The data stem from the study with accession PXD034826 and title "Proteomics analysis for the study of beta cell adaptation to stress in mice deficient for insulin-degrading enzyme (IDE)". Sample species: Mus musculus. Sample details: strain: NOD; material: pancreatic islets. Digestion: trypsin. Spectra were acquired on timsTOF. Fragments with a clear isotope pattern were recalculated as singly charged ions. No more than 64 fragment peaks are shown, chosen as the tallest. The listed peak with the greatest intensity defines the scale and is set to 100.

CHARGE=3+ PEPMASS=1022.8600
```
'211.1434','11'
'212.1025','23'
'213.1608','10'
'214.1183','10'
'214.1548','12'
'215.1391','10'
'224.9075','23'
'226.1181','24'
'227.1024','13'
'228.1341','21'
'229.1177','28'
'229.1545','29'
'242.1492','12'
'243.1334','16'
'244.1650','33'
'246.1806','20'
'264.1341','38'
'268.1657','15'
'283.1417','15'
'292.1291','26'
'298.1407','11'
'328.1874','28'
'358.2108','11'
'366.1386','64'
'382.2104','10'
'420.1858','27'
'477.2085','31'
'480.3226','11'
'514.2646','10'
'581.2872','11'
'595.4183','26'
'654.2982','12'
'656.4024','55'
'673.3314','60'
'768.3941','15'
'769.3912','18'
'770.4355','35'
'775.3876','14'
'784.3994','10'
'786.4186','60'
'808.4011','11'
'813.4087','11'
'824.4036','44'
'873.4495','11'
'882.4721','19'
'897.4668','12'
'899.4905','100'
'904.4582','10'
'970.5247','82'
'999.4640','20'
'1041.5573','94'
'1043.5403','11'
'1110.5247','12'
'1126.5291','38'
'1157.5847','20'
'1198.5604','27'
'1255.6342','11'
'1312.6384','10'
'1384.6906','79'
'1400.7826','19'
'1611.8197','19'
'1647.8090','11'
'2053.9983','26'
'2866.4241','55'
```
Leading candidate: (cam)-SFQGPVLIGSAQGGVNIEDVAAENPEAIVK
Conf.: tentative
Annotated peaks: y2 = 246.1806, y6 = 656.4024, y7 = 770.4355, y9 = 970.5247, y10 = 1041.5573, y12 = 1255.6342, y13 = 1384.6906, y15 = 1611.8197, b2 = 292.1291, b3 = 420.1858, b4 = 477.2085, b6 = 673.3314, b7 = 786.4186, b8 = 899.4905, b10 = 1043.5403, y2-NH3 = 229.1545, y18-NH3++ = 904.4582, b7-H2O = 768.3941, b7-NH3 = 769.3912, b8-NH3 = 882.4721, a2 = 264.1341, internal NP = 212.1025, internal VL = 213.1608, internal VN = 214.1183, internal IE-CO = 215.1391, internal PE = 227.1024, internal NI = 228.1341, internal VAA = 242.1492, internal IE = 243.1334, internal QGP = 283.1417, internal PEA = 298.1407, internal QGPV = 382.2104